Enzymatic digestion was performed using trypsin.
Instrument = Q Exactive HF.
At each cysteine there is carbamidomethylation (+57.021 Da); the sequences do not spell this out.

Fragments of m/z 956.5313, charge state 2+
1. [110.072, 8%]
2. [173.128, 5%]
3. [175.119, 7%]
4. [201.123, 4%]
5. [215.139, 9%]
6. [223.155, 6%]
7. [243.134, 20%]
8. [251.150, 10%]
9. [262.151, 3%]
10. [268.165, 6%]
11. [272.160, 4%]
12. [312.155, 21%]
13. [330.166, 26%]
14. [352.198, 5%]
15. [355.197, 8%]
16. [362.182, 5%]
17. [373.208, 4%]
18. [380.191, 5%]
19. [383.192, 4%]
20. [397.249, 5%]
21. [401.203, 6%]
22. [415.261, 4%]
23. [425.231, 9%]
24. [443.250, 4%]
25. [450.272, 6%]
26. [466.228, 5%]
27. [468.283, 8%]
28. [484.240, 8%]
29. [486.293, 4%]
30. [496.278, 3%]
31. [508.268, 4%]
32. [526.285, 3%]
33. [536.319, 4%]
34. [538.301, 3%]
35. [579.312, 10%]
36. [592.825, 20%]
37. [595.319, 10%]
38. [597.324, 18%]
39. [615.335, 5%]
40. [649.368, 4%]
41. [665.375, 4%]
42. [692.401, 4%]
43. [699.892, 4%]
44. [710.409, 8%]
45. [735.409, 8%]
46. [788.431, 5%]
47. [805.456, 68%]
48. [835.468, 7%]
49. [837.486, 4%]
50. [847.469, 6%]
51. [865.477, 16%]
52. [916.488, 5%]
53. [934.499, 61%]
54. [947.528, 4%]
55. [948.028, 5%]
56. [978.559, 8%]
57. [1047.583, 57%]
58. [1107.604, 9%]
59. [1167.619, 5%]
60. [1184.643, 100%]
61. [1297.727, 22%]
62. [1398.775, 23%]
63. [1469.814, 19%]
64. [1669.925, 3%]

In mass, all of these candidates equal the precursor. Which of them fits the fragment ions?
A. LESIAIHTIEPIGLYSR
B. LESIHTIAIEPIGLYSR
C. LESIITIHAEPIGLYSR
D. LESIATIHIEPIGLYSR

Option D.

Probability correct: 99%
Peak assignments:
  110.072 Imm-H
  173.128 int SI-28
  175.119 y(1)
  201.123 int SI
  215.139 a(2)
  223.155 int IH-28
  243.134 b(2)
  251.150 int IH
  262.151 y(2)
  268.165 int PIG
  272.160 int SIA
  312.155 b(3)-18
  330.166 b(3)
  352.198 int TIH
  362.182 int HIE-18
  373.208 int SIAT
  380.191 int HIE
  401.203 int ESIA
  443.250 b(4)
  496.278 b(5)-18
  538.301 y(4)
  592.825 y(10)(2+)
  595.319 y(5)
  597.324 b(6)-18
  615.335 b(6)
  649.368 y(11)(2+)
  699.892 y(12)(2+)
  710.409 b(7)-18
  735.409 y(13)(2+)
  788.431 y(7)-17
  805.456 y(7)
  835.468 y(15)(2+)
  837.486 a(8)
  847.469 b(8)-18
  865.477 b(8)
  916.488 y(8)-18
  934.499 y(8)
  947.528 p-18(2+)
  948.028 p-18(2+) 13C
  978.559 b(9)
  1047.583 y(9)
  1107.604 b(10)
  1167.619 y(10)-17
  1184.643 y(10)
  1297.727 y(11)
  1398.775 y(12)
  1469.814 y(13)
  1669.925 y(15)